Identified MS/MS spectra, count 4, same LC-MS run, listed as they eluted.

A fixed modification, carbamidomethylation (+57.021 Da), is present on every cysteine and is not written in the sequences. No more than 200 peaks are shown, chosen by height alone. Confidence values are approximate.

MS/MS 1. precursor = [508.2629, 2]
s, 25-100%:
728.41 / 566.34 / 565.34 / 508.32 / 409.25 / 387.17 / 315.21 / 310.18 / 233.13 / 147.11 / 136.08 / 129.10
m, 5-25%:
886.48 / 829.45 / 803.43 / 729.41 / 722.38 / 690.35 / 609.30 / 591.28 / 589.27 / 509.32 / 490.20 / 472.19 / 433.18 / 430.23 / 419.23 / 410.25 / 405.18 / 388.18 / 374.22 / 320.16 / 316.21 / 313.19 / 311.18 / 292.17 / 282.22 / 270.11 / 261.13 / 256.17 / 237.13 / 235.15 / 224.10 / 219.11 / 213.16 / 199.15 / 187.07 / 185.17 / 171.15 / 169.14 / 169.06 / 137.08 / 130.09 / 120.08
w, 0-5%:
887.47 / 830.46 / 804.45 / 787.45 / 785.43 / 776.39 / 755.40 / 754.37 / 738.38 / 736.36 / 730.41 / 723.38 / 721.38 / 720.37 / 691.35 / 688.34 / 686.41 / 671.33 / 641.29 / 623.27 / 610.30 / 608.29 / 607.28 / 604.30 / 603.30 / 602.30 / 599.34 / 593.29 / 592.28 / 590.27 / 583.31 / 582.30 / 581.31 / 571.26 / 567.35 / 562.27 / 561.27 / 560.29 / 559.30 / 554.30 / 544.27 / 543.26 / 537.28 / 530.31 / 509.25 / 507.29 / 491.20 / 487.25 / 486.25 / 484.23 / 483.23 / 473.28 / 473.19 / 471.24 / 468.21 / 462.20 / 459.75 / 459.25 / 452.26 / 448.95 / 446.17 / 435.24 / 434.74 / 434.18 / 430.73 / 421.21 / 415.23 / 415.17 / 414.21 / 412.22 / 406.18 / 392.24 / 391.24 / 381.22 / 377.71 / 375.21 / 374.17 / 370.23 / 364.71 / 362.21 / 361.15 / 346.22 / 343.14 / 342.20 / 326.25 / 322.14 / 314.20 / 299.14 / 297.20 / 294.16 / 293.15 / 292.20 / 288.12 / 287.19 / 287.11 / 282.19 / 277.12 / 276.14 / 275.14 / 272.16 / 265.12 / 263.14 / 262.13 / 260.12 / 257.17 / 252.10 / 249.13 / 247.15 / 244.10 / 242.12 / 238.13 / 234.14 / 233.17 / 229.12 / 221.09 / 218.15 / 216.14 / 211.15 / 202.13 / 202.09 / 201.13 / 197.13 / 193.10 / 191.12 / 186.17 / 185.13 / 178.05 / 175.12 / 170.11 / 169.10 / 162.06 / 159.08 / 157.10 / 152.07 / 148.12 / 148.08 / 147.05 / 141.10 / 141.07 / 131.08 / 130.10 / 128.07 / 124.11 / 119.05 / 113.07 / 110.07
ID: EGTYGVVYK
Certainty: 0.99
Modified residues: none | Theoretical neutral mass: 1014.5022 Da | Residues whose order the peaks leave open: G5-V6
Annotation: 147.11: y1+, 310.18: y2+, 409.25: y3+, 565.34: y5+, 728.41: y6+, 364.71: y6++, 829.45: y7+, 415.23: y7++, 886.48: y8+, 187.07: b2+, 288.12: b3+, 607.28: b6+, 129.10: y1-H2O+, 130.09: y1-NH3+, 292.17: y2-H2O+, 293.15: y2-NH3+, 391.24: y3-H2O+, 434.74: y8-H2O++, 169.06: b2-H2O+, 270.11: b3-H2O+, 433.18: b4-H2O+, 490.20: b5-H2O+, 589.27: b6-H2O+, 688.34: b7-H2O+, 159.08: a2+, 260.12: a3+, 157.10: internal GV, 171.15: internal VV-CO, 193.10: internal YG-CO, 199.15: internal VV, 221.09: internal YG, 235.15: internal VY-CO, 237.13: internal TY-CO, 256.17: internal GVV, 263.14: internal VY, 265.12: internal TY, 320.16: internal YGV, 322.14: internal GTY, 362.21: internal VVY, 419.23: internal YGVV, 421.21: internal TYGV, 136.08: Y immonium, 137.08: Y immonium isotope, 148.12: y1+ isotope, 238.13: internal TY-CO isotope, 257.17: internal GVV isotope, 311.18: y2+ isotope, 392.24: y3-H2O+ isotope, 410.25: y3+ isotope, 434.18: b4-H2O+ isotope, 435.24: y8-H2O++ isotope, 491.20: b5-H2O+ isotope, 566.34: y5+ isotope, 567.35: y5+ 2nd isotope, 608.29: b6+ isotope, 729.41: y6+ isotope, 730.41: y6+ 2nd isotope, 830.46: y7+ isotope

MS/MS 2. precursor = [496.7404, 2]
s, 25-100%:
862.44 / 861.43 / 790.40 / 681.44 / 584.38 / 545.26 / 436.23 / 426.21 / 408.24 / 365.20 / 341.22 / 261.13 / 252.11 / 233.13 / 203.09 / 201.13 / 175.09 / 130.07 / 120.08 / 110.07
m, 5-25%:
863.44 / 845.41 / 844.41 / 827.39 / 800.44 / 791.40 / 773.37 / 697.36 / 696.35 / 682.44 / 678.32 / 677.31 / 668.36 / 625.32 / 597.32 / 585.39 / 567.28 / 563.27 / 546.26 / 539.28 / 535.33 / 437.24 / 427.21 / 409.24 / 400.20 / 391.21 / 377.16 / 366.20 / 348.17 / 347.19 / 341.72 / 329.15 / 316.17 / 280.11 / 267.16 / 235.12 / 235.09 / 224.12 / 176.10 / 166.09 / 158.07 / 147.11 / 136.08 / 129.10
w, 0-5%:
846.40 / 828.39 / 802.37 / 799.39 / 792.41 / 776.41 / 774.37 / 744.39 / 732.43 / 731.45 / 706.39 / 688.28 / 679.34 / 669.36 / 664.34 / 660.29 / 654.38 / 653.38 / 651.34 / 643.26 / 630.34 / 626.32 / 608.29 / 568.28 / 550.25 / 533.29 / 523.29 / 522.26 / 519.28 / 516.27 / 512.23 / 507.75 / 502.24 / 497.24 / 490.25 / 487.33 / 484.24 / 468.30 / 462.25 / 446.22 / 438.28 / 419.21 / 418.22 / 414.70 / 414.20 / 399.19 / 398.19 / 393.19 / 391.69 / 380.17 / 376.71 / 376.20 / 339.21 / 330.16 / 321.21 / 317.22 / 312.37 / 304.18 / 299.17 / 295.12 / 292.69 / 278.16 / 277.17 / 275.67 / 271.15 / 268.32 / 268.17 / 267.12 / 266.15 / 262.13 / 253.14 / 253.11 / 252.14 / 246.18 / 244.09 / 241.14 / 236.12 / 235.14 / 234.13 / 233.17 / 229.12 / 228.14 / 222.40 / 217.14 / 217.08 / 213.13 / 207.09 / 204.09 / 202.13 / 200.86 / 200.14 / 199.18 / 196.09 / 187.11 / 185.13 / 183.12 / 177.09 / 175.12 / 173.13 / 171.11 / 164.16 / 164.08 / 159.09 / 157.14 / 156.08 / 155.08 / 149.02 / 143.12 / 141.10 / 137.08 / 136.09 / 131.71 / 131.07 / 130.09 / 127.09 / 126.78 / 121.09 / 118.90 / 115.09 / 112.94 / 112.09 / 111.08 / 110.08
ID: MALNHPYF
Certainty: 0.99
Modified residues: none | Theoretical neutral mass: 991.4586 Da | Residues whose order the peaks leave open: none
Annotation: 166.09: y1+, 329.15: y2+, 426.21: y3+, 563.27: y4+, 677.31: y5+, 790.40: y6+, 861.43: y7+, 203.09: b2+, 316.17: b3+, 567.28: b5+, 664.34: b6+, 827.39: b7+, 414.20: b7++, 545.26: y4-H2O+, 660.29: y5-NH3+, 773.37: y6-NH3+, 844.41: y7-NH3+, 550.25: b5-NH3+, 175.09: a2+, 539.28: a5+, 157.14: internal AL-CO, 185.13: internal AL, 200.14: internal LN-CO, 224.12: internal NH-CO, 228.14: internal LN, 233.13: internal PY-CO, 235.12: internal HP, 252.11: internal NH, 261.13: internal PY, 299.17: internal ALN, 365.20: internal LNH, 398.19: internal HPY, 436.23: internal ALNH, 462.25: internal LNHP, 512.23: internal NHPY, 110.07: H immonium, 120.08: F immonium, 136.08: Y immonium, 111.08: H immonium isotope, 121.09: F immonium isotope, 137.08: Y immonium isotope, 176.10: a2+ isotope, 204.09: b2+ isotope, 234.13: internal PY-CO isotope, 253.11: internal NH isotope, 262.13: internal PY isotope, 330.16: y2+ isotope, 366.20: internal LNH isotope, 399.19: internal HPY isotope, 427.21: y3+ isotope, 437.24: internal ALNH isotope, 546.26: y4-H2O+ isotope, 568.28: b5+ isotope, 678.32: y5+ isotope, 774.37: y6-NH3+ isotope, 791.40: y6+ isotope, 792.41: y6+ 2nd isotope, 845.41: y7-NH3+ isotope, 862.44: y7+ isotope, 863.44: y7+ 2nd isotope

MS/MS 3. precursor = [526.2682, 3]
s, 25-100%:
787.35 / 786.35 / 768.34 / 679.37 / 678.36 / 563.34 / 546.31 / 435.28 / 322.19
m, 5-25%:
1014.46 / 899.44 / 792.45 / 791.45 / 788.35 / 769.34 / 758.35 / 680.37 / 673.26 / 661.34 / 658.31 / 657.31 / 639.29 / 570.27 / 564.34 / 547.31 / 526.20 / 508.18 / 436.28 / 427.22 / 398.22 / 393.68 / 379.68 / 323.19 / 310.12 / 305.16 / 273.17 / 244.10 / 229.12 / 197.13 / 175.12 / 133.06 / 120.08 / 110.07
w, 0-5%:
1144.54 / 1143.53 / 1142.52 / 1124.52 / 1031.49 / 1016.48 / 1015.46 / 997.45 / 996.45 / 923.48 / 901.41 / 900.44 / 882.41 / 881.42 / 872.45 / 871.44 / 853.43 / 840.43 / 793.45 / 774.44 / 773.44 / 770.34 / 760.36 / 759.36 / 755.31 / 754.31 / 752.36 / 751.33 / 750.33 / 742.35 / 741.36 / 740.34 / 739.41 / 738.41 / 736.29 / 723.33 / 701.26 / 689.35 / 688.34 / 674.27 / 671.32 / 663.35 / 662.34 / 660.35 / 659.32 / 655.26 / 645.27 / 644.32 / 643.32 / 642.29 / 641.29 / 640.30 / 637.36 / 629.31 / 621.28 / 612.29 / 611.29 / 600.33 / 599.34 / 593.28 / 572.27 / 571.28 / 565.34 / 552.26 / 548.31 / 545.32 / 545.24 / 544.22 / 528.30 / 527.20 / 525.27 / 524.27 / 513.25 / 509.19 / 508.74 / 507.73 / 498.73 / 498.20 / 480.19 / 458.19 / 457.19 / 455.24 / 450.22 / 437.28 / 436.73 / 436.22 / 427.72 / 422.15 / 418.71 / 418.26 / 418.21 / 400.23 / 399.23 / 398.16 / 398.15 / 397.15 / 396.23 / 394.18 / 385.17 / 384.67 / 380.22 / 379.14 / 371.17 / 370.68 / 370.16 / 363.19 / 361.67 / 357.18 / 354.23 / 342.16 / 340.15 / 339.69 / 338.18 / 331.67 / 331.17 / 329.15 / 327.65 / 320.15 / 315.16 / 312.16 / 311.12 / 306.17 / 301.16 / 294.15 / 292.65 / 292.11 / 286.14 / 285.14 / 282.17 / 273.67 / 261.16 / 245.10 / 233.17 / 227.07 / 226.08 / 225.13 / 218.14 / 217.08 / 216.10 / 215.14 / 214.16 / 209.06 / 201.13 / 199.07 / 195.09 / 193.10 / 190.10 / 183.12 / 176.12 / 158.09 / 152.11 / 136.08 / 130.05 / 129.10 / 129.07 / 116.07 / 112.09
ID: LFHGDSEIDQLFR
Certainty: 0.99
Modified residues: none | Theoretical neutral mass: 1575.7682 Da | Residues whose order the peaks leave open: L1-F2
Annotation: 175.12: y1+, 322.19: y2+, 435.28: y3+, 218.14: y3++, 563.34: y4+, 282.17: y4++, 678.36: y5+, 339.69: y5++, 791.45: y6+, 396.23: y6++, 261.16: b2+, 398.22: b3+, 455.24: b4+, 570.27: b5+, 657.31: b6+, 329.15: b6++, 786.35: b7+, 393.68: b7++, 899.44: b8+, 450.22: b8++, 1014.46: b9+, 507.73: b9++, 1142.52: b10+, 158.09: y1-NH3+, 305.16: y2-NH3+, 545.32: y4-H2O+, 546.31: y4-NH3+, 660.35: y5-H2O+, 661.34: y5-NH3+, 331.17: y5-NH3++, 773.44: y6-H2O+, 552.26: b5-H2O+, 639.29: b6-H2O+, 320.15: b6-H2O++, 768.34: b7-H2O+, 384.67: b7-H2O++, 881.42: b8-H2O+, 996.45: b9-H2O+, 498.73: b9-H2O++, 1124.52: b10-H2O+, 233.17: a2+, 629.31: a6+, 758.35: a7+, 871.44: a8+, 195.09: internal HG, 199.07: internal SE-H2O, 201.13: internal ID-CO, 216.10: internal DQ-CO, 217.08: internal SE, 229.12: internal ID, 244.10: internal DQ, 285.14: internal FH, 310.12: internal HGD, 342.16: internal FHG, 357.18: internal IDQ, 397.15: internal HGDS, 457.19: internal FHGD, 110.07: H immonium, 112.09: R-NH3 immonium, 120.08: F immonium, 176.12: y1+ isotope, 245.10: internal DQ isotope, 286.14: internal FH isotope, 306.17: y2-NH3+ isotope, 311.12: internal HGD isotope, 323.19: y2+ isotope, 331.67: y5-NH3++ isotope, 385.17: b7-H2O++ isotope, 394.18: b7++ isotope, 398.15: internal HGDS isotope, 399.23: b3+ isotope, 436.28: y3+ isotope, 437.28: y3+ 2nd isotope, 458.19: internal FHGD isotope, 547.31: y4-NH3+ isotope, 548.31: y4-NH3+ 2nd isotope, 564.34: y4+ isotope, 565.34: y4+ 2nd isotope, 571.28: b5+ isotope, 640.30: b6-H2O+ isotope, 658.31: b6+ isotope, 662.34: y5-NH3+ isotope, 663.35: y5-NH3+ 2nd isotope, 679.37: y5+ isotope, 680.37: y5+ 2nd isotope, 759.36: a7+ isotope, 760.36: a7+ 2nd isotope, 769.34: b7-H2O+ isotope, 770.34: b7-H2O+ 2nd isotope, 774.44: y6-H2O+ isotope, 787.35: b7+ isotope, 788.35: b7+ 2nd isotope, 792.45: y6+ isotope, 793.45: y6+ 2nd isotope, 872.45: a8+ isotope, 900.44: b8+ isotope, 997.45: b9-H2O+ isotope, 1015.46: b9+ isotope, 1143.53: b10+ isotope, 1144.54: b10+ 2nd isotope

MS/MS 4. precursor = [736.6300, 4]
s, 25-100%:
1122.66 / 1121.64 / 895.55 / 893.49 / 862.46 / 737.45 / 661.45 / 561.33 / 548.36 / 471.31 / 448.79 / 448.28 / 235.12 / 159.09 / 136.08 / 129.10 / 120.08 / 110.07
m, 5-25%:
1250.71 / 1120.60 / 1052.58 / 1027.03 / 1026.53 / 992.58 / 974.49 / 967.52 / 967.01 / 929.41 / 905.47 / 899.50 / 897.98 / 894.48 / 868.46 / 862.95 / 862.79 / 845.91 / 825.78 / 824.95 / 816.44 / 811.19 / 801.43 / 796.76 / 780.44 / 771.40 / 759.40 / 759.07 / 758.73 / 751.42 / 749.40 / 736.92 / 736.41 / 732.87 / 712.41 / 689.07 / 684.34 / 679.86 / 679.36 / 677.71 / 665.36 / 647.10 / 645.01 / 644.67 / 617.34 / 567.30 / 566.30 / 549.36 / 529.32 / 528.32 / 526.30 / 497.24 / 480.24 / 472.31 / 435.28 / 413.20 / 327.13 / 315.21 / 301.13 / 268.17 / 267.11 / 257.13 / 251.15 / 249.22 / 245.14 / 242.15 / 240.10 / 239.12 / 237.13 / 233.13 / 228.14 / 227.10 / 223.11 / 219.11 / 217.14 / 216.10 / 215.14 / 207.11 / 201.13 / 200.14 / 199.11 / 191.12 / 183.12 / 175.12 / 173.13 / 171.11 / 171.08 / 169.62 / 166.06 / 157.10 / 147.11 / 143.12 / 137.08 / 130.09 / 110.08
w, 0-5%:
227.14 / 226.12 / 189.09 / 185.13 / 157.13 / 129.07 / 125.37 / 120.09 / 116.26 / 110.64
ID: [Acetyl]-GVQQSQGWVHYMIHEPEPHILLFR
Certainty: 0.99
Modified residues: acetylation on the N-terminus | Theoretical neutral mass: 2942.4650 Da | Residues whose order the peaks leave open: G1-V2, Q3-S5, G7-W8, M12-H14, P16-E17, P18-H19, L22-F23
Annotation: 175.12: y1+, 435.28: y3+, 548.36: y4+, 661.45: y5+, 895.55: y7+, 448.28: y7++, 1121.64: y9+, 561.33: y9++, 1250.71: y10+, 816.44: y13++, 897.98: y14++, 644.67: y15+++, 677.71: y16+++, 758.73: y18+++, 801.43: y19+++, 199.11: b2+, 617.34: y10-NH3++, 171.11: a2+, 480.24: internal GWVH, 110.07: H immonium, 120.08: F immonium, 136.08: Y immonium, 159.09: W immonium, 137.08: Y immonium isotope, 448.79: y7++ isotope, 549.36: y4+ isotope, 645.01: y15+++ isotope, 759.07: y18+++ isotope, 759.40: y18+++ 2nd isotope

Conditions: Species of origin: Homo sapiens. Method used for fragmentation: HCD.